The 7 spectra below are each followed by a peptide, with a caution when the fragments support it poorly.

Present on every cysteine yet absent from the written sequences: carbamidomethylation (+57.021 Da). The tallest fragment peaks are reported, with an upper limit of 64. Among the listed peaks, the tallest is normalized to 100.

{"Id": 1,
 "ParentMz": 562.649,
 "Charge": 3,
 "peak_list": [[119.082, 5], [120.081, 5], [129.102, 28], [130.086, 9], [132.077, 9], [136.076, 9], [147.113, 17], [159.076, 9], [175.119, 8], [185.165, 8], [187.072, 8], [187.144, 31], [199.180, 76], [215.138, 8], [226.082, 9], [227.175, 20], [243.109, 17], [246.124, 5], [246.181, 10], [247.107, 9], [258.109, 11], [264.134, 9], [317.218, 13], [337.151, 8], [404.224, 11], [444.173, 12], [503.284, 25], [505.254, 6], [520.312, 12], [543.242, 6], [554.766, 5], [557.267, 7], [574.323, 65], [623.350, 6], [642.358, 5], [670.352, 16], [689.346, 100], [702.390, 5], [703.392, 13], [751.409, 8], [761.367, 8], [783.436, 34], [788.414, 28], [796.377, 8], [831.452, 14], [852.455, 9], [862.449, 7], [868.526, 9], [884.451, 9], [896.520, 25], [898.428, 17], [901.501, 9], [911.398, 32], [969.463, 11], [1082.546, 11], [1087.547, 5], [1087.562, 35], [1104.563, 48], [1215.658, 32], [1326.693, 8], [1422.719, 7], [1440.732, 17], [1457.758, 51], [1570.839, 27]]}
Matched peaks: none
Best match: unassigned

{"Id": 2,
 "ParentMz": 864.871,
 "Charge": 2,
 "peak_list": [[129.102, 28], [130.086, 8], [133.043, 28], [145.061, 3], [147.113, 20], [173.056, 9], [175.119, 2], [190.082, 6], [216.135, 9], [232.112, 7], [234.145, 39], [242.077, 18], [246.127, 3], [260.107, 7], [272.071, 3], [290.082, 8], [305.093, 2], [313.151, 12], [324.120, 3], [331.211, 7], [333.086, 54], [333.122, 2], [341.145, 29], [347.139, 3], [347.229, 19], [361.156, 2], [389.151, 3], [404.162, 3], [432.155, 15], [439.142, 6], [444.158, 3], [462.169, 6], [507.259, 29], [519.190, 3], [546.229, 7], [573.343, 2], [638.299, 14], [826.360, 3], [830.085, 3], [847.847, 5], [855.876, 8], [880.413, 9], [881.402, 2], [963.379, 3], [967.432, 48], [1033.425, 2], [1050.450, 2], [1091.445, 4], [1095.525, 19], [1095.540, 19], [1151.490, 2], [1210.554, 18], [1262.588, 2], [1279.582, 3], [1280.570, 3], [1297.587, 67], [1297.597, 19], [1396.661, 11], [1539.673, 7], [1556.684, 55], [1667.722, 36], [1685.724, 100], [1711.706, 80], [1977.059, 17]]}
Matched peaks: none
Best match: not identified

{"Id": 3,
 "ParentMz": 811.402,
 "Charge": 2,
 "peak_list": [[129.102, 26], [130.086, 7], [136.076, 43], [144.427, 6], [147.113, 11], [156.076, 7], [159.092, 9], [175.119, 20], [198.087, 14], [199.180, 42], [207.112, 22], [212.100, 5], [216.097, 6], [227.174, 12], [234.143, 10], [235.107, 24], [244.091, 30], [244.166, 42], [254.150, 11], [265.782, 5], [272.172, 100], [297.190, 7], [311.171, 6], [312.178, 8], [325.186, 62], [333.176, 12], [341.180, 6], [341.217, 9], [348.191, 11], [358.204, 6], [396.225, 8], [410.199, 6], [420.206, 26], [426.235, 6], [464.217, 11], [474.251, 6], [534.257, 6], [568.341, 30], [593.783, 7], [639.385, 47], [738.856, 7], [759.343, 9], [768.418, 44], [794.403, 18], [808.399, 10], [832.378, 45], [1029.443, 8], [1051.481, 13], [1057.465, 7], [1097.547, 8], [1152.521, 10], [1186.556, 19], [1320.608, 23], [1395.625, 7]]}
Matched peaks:
147.113  y1
234.143  y2
420.206  y4
808.399  y8
1051.481  y10
1152.521  y11
1395.625  y13
227.174  b2
341.217  b3
129.102  y1-18
130.086  y1-17
199.180  a2
Best match: LINETDQSSTIADSK
Confidence: fairly confident
Chemical formula: C66H112N18O29
Share of listed intensity explained: 19%
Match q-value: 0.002
Order taken from the database: D6-Q7, S8-I11, A12-D13

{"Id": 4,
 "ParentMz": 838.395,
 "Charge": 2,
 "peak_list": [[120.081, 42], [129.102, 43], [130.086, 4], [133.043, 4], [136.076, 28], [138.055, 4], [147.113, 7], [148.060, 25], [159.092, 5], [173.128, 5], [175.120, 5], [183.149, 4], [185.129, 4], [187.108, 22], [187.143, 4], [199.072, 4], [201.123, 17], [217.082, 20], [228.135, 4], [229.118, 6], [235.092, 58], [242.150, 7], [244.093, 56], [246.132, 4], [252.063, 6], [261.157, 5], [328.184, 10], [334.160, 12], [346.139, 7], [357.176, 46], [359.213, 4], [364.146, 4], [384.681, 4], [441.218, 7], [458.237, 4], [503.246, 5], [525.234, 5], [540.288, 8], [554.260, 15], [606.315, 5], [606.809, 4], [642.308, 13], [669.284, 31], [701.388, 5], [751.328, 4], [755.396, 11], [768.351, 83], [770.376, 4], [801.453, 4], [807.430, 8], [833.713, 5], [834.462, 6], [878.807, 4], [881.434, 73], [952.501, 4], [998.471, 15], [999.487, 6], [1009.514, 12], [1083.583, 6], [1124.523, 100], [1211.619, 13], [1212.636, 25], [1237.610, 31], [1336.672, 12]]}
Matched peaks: none
Best match: no reliable match

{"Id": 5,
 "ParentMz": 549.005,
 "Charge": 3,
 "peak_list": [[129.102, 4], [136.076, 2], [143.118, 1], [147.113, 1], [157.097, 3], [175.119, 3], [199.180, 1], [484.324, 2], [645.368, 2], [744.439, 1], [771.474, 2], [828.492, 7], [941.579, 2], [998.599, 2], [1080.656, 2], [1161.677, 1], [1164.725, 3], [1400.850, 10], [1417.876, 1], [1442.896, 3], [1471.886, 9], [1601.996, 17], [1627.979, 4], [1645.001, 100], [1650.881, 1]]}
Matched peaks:
147.113  y1
1417.876  y13
157.097  b2
1400.850  y13-17
1471.886  y14-17
129.102  a2
1645.001  prec
Best match: VGAIRNIGGGHKLKPK
Confidence: tentative

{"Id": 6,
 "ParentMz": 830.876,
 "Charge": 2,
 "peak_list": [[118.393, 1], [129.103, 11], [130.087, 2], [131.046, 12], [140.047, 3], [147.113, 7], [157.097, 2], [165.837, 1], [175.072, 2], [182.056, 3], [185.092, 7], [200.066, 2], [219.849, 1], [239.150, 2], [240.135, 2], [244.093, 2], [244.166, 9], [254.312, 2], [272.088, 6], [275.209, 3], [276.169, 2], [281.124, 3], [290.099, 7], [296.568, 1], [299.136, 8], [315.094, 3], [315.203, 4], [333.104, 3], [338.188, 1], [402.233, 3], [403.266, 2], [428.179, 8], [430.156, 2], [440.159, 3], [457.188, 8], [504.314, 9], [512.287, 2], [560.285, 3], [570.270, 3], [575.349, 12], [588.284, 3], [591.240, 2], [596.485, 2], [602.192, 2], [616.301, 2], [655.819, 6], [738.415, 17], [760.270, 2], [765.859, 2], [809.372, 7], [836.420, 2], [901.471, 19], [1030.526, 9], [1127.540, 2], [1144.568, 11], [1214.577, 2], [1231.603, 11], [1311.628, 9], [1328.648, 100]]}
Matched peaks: none
Best match: no reliable match

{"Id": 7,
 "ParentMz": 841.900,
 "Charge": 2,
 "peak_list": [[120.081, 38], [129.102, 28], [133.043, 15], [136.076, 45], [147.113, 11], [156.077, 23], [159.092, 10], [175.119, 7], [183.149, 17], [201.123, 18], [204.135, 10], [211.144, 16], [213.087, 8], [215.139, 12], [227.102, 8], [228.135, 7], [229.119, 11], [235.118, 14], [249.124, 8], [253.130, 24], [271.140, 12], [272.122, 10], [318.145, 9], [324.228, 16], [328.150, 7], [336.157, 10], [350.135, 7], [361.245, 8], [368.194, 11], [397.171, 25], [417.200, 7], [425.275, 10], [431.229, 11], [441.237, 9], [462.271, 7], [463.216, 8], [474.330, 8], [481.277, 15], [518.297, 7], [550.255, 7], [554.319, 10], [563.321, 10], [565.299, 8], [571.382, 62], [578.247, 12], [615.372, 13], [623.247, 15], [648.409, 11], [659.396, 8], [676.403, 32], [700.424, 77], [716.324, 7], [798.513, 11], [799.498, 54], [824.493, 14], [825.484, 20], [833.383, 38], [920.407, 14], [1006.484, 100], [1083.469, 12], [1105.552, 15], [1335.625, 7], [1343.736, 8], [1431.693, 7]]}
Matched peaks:
147.113  y1
518.297  y5
1006.484  y9
1105.552  y10
229.119  b2
578.247  b5
129.102  y1-18
397.171  b4-18
201.123  a2
550.255  a5
833.383  prec-17^2+
350.135  internal ADY
716.324  internal PEFDNI
120.081  immonium F
136.076  immonium Y
Best match: EVADYVPEFDNIGSK
Confidence: leaning

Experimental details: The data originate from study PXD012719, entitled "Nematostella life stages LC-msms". Sampled organism(s): Nematostella vectensis. The study compares proteomes, especially toxin abundances, across life stages of the sea anemone Nematostella vectensis. Unfertilized eggs (4 replicates) were re-run separately from other stages to avoid carry-over of abundant adult toxins, and one adult female sample was re-run for comparability with the earlier dataset. Enzymatic digestion was performed using trypsin. Recorded on Q Exactive. Note that fragments of known charge are reported as if singly charged.